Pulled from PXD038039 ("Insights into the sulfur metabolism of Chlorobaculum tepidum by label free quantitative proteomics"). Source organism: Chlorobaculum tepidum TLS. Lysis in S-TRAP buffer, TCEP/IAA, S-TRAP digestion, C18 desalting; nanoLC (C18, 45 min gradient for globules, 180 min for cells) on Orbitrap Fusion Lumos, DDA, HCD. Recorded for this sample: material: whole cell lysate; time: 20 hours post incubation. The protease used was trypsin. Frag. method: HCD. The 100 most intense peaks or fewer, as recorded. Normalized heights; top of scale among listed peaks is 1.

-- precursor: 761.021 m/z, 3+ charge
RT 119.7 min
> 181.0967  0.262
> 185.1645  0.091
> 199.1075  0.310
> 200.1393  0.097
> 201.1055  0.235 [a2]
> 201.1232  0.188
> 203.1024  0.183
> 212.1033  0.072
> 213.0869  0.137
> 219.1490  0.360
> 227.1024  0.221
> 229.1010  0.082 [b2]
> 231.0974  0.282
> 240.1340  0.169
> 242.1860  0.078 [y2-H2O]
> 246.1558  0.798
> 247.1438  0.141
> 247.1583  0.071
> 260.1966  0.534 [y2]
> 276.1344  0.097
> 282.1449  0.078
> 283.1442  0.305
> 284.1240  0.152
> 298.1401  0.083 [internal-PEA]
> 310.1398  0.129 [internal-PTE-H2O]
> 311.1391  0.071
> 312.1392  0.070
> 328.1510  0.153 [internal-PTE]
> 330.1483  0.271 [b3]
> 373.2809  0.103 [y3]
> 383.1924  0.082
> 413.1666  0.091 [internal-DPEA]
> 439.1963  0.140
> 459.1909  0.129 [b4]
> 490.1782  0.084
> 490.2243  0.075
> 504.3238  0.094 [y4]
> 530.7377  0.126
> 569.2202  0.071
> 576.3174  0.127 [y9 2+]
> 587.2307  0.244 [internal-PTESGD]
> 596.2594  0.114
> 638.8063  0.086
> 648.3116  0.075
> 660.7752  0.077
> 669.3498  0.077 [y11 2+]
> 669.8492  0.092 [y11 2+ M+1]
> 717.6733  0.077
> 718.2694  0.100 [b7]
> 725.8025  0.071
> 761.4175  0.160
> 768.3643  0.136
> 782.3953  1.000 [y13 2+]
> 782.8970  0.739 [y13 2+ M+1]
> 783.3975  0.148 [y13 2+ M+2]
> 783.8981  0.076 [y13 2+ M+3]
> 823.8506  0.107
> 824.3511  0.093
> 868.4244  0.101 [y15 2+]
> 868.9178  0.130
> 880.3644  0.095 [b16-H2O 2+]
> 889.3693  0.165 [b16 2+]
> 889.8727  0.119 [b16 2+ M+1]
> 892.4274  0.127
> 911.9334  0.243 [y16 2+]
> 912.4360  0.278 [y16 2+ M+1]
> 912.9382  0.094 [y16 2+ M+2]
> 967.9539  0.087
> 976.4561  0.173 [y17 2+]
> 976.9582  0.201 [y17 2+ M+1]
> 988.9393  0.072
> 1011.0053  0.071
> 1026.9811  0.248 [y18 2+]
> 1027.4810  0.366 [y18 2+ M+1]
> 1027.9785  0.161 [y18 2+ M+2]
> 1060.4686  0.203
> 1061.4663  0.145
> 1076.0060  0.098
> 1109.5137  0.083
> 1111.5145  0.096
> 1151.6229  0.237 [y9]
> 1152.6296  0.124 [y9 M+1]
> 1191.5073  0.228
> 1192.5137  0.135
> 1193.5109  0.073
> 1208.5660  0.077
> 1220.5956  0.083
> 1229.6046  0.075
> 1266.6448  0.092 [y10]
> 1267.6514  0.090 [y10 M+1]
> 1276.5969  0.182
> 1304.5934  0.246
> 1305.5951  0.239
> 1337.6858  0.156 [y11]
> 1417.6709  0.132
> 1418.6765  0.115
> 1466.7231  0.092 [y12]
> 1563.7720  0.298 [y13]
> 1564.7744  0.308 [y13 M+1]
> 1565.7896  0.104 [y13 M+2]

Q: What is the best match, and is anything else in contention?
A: MPTESGDPEADAQRYEMLLK 0.99